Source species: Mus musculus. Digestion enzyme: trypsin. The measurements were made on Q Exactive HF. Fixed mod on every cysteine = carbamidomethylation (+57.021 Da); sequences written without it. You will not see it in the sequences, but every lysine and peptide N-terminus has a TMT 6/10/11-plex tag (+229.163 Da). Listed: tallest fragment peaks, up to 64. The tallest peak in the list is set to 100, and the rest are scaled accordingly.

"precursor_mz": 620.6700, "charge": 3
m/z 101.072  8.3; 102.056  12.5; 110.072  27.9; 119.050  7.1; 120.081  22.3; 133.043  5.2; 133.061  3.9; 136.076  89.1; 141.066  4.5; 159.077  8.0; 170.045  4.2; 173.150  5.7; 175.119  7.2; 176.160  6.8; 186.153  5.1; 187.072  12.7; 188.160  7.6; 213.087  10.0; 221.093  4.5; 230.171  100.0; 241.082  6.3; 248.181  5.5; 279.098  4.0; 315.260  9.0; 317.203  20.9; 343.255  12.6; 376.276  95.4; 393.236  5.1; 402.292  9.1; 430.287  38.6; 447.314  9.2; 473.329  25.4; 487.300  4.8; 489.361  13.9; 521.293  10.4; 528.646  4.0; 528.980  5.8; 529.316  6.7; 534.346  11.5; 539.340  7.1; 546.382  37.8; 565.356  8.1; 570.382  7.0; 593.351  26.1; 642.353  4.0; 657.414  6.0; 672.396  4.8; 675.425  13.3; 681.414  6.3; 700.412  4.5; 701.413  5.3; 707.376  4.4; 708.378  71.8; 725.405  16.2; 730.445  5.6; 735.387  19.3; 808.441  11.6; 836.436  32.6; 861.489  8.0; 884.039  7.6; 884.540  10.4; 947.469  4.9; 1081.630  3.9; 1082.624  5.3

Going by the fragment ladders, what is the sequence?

The precursor at m/z 620.6700, charge 3+, has a neutral mass of 1858.988 Da.

y series, C-terminal residue first, counted from water plus a proton (19.018):
y1 376.276: +357.258 = K(+229.16)
y2 489.361: +113.085 = L/I
y3 546.382: +57.021 = G
y4 675.425: +129.043 = E
y? 861.489: +186.064 = a gap that fits W, or A + D, or E + G (order open)
Whole peptide (MH+) minus the last y ion: 998.51 = a gap, not read here

With a proton (1.007) as the starting point, the b ladder from the N-terminus reads:
b1 317.203: +316.196 = S with the terminal +229.16
b2 430.287: +113.084 = L/I
b3 593.351: +163.064 = Y
b4 708.378: +115.027 = D
b5 836.436: +128.058 = Q

b 836.436 plus y 861.489 differs from the neutral mass plus two protons by 163.08 = Y

Partial sequence: SLYDQY(186.064 Da)EGLK. Each L may be isoleucine.

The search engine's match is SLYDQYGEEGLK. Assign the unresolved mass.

- GE: calculated 186.064, observed 186.064
Whole peptide: calculated 1858.972 Da, measured 1858.988.

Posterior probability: 99%
Labelled peaks: Q immonium = 101.072 | E immonium = 102.056 | Y immonium = 136.076 | int GE-CO = 159.077 | int GE = 187.072 | int YG = 221.093 | tag ion = 230.171 | int YD = 279.098 | b1+ = 317.203 | y1+ = 376.276 | a2+ = 402.292 | b2+ = 430.287 | y2+ = 489.361 | y3+ = 546.382 | a3+ = 565.356 | b3+ = 593.351 | y4-H2O+ = 657.414 | y4+ = 675.425 | b4+ = 708.378 | a5+ = 808.441 | b5+ = 836.436 | y6+ = 861.489